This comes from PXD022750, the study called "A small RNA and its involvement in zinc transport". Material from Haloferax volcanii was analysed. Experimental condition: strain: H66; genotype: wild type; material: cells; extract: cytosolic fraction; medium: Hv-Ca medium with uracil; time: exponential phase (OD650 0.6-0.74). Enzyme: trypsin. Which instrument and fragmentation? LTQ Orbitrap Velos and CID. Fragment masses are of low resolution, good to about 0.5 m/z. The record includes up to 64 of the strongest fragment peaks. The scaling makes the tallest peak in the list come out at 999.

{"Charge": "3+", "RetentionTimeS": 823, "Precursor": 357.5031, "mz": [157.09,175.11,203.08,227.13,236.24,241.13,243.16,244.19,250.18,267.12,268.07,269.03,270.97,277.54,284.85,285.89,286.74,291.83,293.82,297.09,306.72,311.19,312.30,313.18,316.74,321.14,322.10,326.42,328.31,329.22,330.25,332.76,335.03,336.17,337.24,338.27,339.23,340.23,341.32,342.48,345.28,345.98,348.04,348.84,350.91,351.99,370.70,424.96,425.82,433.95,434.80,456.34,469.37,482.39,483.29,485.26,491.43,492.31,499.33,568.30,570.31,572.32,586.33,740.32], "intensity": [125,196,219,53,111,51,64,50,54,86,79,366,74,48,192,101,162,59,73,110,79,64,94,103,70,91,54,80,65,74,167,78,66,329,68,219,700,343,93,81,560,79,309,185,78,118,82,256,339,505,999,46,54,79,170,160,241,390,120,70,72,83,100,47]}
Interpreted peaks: [(175.11, "y1"), (338.27, "y2"), (485.26, "y3"), (243.16, "y3 2+"), (572.32, "y4"), (286.74, "y4 2+"), (740.32, "y6"), (370.70, "y6 2+"), (434.80, "y7 2+"), (492.31, "y8 2+"), (203.08, "b2"), (499.33, "b5"), (250.18, "b5 2+"), (586.33, "b6"), (293.82, "b6 2+"), (483.29, "y8-H2O 2+"), (568.30, "b6-H2O"), (313.18, "b3-H2O or y5-H2O 2+")]
What it could be:
#1 SDKPASM(ox)YR [99%]
PTMs: oxidation on M7
Elemental formula: C44H71N13O16S
Error: +1.1 ppm
Bond coverage: 7 of 8
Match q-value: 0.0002
Protein match: Large ribosomal subunit protein uL16 (rpl10e, A0A558GA80)
Protein positions: 2-10
Protein's organism: Haloferax volcanii
Neutral mass: 1069.487 Da
Order not shown by the fragments: P4-A5